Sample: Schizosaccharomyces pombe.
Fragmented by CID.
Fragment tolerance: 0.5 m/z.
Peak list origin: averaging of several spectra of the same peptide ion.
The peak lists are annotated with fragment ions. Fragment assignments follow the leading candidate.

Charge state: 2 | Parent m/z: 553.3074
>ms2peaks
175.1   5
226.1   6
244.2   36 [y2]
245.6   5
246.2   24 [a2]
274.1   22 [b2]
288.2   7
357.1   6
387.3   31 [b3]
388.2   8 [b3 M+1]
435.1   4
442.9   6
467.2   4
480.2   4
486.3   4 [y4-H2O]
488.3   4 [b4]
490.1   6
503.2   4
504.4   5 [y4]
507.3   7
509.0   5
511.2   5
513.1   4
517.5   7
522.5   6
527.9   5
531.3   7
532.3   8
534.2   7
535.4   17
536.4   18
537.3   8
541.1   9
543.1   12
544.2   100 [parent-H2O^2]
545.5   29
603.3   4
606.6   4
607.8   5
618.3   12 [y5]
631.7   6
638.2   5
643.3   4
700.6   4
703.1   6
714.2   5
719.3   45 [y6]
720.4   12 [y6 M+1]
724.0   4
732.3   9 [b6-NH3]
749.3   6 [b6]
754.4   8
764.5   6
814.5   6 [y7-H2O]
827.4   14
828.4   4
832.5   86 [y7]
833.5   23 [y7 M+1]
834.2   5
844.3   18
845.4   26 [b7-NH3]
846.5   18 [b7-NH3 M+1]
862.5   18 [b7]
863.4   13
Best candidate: C(+57.02)LLTNFIPK (99%)
Modifications: carbamidomethylation on C1
Matched intensity: 60%
Backbone bonds with an ion: 6 of 8
From protein: Putative ribosome biogenesis protein C306.07c (SPCC306.07c, Q9Y7R7)
Residues: 213-221
Order not fixed by the main ion series: C1-L2, P8-K9